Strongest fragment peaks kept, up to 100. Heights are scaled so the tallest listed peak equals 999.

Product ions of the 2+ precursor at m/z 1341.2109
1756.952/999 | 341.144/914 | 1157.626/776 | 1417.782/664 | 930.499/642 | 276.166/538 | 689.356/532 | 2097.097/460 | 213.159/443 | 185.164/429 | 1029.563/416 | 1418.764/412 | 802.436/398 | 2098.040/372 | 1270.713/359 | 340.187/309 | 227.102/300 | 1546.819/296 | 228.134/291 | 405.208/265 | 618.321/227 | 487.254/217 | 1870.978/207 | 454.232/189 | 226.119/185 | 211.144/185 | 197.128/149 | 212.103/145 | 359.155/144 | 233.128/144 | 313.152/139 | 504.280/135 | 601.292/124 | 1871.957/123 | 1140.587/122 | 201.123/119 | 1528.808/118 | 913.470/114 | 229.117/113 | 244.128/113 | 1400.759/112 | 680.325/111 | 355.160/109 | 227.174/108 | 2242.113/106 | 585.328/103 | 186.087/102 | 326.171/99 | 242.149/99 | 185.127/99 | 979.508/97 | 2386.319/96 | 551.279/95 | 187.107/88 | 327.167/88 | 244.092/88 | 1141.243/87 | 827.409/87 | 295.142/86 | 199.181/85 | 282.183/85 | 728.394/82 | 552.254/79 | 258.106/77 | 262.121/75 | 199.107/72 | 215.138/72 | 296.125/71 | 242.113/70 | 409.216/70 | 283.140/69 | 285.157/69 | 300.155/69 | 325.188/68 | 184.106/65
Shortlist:
  VILDGSPENPLEFIQVQIANVETR	99%
Modified residues: none | Theoretical neutral mass: 2680.4072 Da | Precursor error: +0.0 ppm | Explained intensity: 79% | Measured neutral mass: 2680.407 Da
Labelled peaks:
m/z 184.106: internal NP-CO
m/z 185.127: internal IA
m/z 185.164: a2
m/z 186.087: internal AN
m/z 199.107: internal PE-CO
m/z 199.181: internal IL-CO
m/z 201.123: internal LD-CO
m/z 211.144: internal PL
m/z 212.103: internal NP
m/z 213.159: b2
m/z 227.102: internal PE
m/z 227.174: internal IL
m/z 228.134: internal QV
m/z 229.117: internal LD
m/z 242.113: internal GSP
m/z 242.149: internal IQ
m/z 244.092: internal EN
m/z 276.166: y2
m/z 285.157: internal ANV
m/z 325.188: internal NPL
m/z 340.187: internal PLE
m/z 341.144: internal PEN
m/z 405.208: y3
m/z 454.232: internal ENPL
m/z 487.254: y4-NH3
m/z 504.280: y4
m/z 551.279: internal PENPL
m/z 585.328: b6
m/z 601.292: y5-NH3
m/z 618.321: y5
m/z 680.325: internal PENPLE
m/z 689.356: y6
m/z 728.394: internal PLEFIQ
m/z 802.436: y7
m/z 913.470: y8-NH3
m/z 930.499: y8
m/z 1029.563: y9
m/z 1140.587: y10-NH3
m/z 1157.626: y10
m/z 1270.713: y11
m/z 1400.759: y12-NH3
m/z 1417.782: y12
m/z 1528.808: y13-H2O
m/z 1546.819: y13
m/z 1756.952: y15
m/z 1870.978: y16
m/z 2097.097: y18

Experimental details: The protease used was trypsin. Fragmentation by HCD.